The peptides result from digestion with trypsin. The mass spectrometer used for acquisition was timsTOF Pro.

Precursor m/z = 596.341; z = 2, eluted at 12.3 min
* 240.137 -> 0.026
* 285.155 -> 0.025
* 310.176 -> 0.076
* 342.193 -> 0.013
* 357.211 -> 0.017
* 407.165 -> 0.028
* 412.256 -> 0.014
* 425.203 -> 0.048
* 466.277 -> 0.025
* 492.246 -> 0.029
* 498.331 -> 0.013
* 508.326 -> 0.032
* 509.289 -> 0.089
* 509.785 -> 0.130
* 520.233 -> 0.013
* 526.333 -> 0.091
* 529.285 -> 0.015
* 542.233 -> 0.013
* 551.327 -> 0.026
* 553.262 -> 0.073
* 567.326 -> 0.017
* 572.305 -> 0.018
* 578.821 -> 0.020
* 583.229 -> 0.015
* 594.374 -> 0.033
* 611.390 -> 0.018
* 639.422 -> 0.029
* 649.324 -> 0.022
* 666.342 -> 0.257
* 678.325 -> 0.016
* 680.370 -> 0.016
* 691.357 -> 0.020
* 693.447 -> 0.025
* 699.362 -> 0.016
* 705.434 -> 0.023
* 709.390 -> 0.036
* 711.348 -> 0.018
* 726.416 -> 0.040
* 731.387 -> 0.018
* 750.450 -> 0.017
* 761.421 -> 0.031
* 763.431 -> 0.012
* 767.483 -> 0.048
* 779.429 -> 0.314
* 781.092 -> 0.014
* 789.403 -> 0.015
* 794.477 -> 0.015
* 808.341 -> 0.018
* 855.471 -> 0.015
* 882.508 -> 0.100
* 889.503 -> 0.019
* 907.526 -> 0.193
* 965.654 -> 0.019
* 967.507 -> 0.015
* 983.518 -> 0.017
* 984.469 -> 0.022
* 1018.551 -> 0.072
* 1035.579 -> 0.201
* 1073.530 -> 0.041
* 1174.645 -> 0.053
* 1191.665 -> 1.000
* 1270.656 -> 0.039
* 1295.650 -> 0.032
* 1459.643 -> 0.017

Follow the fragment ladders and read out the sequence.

Converting the precursor at m/z 596.341 (2+) to neutral mass gives 1190.667 Da.

The y-ion series, read from the C-terminus, with a start of 19.018 (water plus a proton):
y2 310.176: +291.158 = a gap (could be K + Y, in either order)
y3 425.203: +115.027 = D
y4 553.262: +128.059 = Q
y5 666.342: +113.080 = L/I
y6 779.429: +113.087 = L/I
y7 907.526: +128.097 = K
y8 1035.579: +128.053 = Q
From the last y ion to the whole peptide (MH+): 156.10 = a gap (could be R, or G + V, in either order)

The b-ion series, read from the N-terminus, with a start of 1.007 (one proton):
b 285.155: +284.148 = a gap (could be Q + R, in either order)
b 526.333: +241.178 = a gap (could be K + L/I, in either order)
b 639.422: +113.089 = L/I
b 767.483: +128.061 = Q
b 882.508: +115.025 = D
Taking water and the last b ion from MH+ leaves 291.16 = a gap (could be K + Y, in either order)

Combined: <156.10>QKLLQD<291.158>. These steps give only the mass of each gap. L stands for leucine or isoleucine, which have the same mass.

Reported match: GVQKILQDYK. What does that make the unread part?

The gap of 156.10 is GV, calculated 156.090.
The gap of 291.158 is YK, calculated 291.158.
Peptide mass: 1190.666 Da (calculated).

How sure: 0.99
Fragment ions: y2 = 310.176, y3 = 425.203, y4 = 553.262, y5 = 666.342, y6 = 779.429, y7 = 907.526, y8 = 1035.579, b3 = 285.155, b5 = 526.333, b6 = 639.422, b7 = 767.483, b8 = 882.508, y5-NH3 = 649.324, y6-H2O = 761.421, y7-H2O = 889.503, y8-NH3 = 1018.551, y8-H2O 2+ = 509.289, y8-NH3 2+ = 509.785, b5-H2O = 508.326, b7-NH3 = 750.450, precursor = 1191.665